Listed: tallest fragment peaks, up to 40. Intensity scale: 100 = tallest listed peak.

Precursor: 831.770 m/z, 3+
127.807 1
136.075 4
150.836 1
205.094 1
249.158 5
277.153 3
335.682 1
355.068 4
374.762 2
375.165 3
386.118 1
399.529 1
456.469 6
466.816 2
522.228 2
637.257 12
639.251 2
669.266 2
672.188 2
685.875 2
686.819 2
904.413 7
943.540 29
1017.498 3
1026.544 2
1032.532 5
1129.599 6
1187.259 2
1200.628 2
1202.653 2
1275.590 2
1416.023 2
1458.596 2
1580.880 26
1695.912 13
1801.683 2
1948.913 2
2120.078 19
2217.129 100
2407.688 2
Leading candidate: IYPGGYFDPLGLAADPEKLDTLK (90%)
Theoretical neutral mass: 2492.2839 Da; Share of listed intensity explained: 78%; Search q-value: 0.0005; Neutral mass: 2492.288 Da; Residues whose order the peaks leave open: I1-Y2, G4-F7, P9-L10, G11-A13, A14-D15, P16-K23
Peak labels:
136.08 → immonium Y
249.16 → a2
277.15 → b2
375.17 → int(YPGG)
522.23 → int(PGGYF)
637.26 → int(PGGYFD)
685.88 → y13++
943.54 → y8
1129.60 → y10
1580.88 → y15
1695.91 → y16
2120.08 → y20
2217.13 → y21

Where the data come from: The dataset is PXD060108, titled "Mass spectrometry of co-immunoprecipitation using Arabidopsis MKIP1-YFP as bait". The analysed material came from Arabidopsis thaliana. Recorded for this sample: strain: Col-0; extract: anti-YFP co-immunoprecipitate. Enzyme: trypsin. Recorded on Q Exactive. Multiply charged fragments may be listed at their singly charged m/z, since the data were charge-deconvoluted.